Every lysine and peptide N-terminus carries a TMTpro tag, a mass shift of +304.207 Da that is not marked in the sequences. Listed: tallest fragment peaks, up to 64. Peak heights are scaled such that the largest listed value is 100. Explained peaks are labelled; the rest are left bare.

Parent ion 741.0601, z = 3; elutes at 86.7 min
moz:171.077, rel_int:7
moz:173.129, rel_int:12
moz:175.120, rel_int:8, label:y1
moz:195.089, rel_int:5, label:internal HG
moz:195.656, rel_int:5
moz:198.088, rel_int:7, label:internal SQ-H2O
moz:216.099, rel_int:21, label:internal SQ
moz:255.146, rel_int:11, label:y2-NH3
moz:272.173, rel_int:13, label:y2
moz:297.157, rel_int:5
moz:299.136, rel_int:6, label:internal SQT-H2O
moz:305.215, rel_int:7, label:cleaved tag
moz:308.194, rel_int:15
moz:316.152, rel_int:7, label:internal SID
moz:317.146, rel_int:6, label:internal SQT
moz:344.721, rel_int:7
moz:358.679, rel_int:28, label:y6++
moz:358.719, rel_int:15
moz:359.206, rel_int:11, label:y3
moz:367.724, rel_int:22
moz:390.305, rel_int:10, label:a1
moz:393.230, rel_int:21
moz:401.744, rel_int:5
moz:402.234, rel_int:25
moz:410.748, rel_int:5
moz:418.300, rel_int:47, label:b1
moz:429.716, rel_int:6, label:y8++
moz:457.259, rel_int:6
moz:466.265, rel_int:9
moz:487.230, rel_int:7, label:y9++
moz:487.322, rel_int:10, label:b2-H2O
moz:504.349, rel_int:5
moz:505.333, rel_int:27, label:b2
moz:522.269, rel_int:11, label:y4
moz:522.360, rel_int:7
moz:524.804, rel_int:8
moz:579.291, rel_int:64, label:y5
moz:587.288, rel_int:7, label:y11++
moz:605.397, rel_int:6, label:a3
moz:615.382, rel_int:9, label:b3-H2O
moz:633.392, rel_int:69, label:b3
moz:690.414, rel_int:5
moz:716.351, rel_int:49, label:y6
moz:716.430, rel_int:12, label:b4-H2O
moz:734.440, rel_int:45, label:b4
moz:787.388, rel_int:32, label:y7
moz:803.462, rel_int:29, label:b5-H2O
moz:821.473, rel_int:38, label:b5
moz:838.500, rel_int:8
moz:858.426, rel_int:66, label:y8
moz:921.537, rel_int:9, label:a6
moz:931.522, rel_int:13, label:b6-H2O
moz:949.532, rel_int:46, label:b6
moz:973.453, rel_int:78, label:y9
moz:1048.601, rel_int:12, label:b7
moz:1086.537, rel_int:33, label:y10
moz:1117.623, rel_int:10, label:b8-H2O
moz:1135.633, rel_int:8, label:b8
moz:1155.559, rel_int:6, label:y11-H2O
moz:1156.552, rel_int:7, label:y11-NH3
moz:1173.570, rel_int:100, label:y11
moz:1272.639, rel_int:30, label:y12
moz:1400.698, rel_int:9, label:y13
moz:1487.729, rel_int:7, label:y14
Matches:
* ISQTSQVSIDAAHGYSPR (firm)
Calculated monoisotopic mass: 2220.1459 Da
Explained intensity: 84%
Bond coverage: 17 of 17
Protein's organism: Mus musculus
Precursor neutral mass: 2220.158 Da
Residues the ladder does not order: none

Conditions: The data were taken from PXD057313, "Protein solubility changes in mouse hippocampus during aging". The sample under study is from Mus musculus. Experimental condition: run type: fraction series; material: hippocampus; fraction: 40. Enzymatic digestion was performed using trypsin. Instrument = Orbitrap Exploris 480; fragmentation = HCD.